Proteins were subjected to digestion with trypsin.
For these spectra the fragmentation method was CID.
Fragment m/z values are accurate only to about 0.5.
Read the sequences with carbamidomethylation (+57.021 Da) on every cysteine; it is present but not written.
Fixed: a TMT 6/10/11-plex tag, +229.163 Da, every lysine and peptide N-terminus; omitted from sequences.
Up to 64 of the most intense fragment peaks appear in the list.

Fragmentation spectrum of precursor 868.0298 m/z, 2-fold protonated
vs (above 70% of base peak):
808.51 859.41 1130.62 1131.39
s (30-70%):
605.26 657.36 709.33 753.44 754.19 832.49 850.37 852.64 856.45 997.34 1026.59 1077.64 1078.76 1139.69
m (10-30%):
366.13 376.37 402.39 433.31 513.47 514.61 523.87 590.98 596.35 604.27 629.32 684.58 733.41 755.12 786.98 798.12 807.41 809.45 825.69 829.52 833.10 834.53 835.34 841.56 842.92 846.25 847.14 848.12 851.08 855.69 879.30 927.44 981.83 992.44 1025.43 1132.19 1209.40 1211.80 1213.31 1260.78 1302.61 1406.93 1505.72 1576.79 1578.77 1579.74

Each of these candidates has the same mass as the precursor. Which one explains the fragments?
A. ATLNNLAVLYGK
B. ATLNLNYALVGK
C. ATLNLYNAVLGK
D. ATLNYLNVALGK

ATLNNLAVLYGK (A). Matched b and y ion counts: 14 for A, 7 for B, 5 for C and 5 for D.

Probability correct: 99%
Ion assignments:
parent-H2O^2	859.41
y5	808.51
b8	1026.59
b9	1139.69
y4	709.33
b6	856.45
y2	433.31
y3	596.35
y5 iso1	809.45
b7	927.44
b10	1302.61
y1	376.37
b2	402.39
b4	629.32